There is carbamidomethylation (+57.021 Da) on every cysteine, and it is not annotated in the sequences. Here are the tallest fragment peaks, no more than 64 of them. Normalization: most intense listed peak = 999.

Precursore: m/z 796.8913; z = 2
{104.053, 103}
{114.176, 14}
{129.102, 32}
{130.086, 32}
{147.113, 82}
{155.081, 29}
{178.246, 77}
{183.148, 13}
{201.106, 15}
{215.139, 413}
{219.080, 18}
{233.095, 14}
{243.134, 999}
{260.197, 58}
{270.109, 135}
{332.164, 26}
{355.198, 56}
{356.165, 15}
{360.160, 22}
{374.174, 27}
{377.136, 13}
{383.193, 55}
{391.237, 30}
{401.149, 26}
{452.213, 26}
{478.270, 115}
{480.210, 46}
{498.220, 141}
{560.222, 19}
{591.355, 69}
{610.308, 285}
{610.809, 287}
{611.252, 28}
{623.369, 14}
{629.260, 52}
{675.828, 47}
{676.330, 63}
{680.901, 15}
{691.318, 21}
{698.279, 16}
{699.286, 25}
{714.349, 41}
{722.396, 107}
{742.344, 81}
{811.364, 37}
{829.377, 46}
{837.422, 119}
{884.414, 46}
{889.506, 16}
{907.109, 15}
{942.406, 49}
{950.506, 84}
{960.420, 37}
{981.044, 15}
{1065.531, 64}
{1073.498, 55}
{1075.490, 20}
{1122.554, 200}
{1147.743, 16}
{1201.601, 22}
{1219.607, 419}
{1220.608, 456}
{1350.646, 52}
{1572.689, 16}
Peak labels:
104.05 → imm(M)
129.10 → y1-H2O
130.09 → y1-NH3
147.11 → y1
155.08 → internal PG
215.14 → a2
219.08 → internal SM
243.13 → b2
260.20 → y2
270.11 → internal PGD
332.16 → internal MLS
356.17 → b3-H2O
360.16 → internal LDM
374.17 → b3
383.19 → internal PGDL
391.24 → y3
401.15 → internal MPGD
478.27 → y4
498.22 → internal PGDLD
591.36 → y5
610.31 → y11^2
610.81 → y11^2 iso1
629.26 → internal PGDLDM
675.83 → y12^2
676.33 → y12^2 iso1
722.40 → y6
837.42 → y7
950.51 → y8
1065.53 → y9
1122.55 → y10
1201.60 → y11-H2O
1219.61 → y11
1220.61 → y11 iso1
1350.65 → y12
Peptide call: IEMPGDLDMLSMIK - 99%
Modified residues: none; Molecular formula: C68H117N15O22S3; Error: +1.3 ppm; Bonds covered: 12 of 13; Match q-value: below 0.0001; Residues whose order the peaks leave open: I1-E2

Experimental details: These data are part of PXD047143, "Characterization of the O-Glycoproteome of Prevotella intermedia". Species sampled: Prevotella intermedia ATCC 25611 = DSM 20706. Conditions of this sample: strain: ATCC 25611. Proteolysis was carried out with trypsin. Acquisition was done on Orbitrap Fusion Lumos.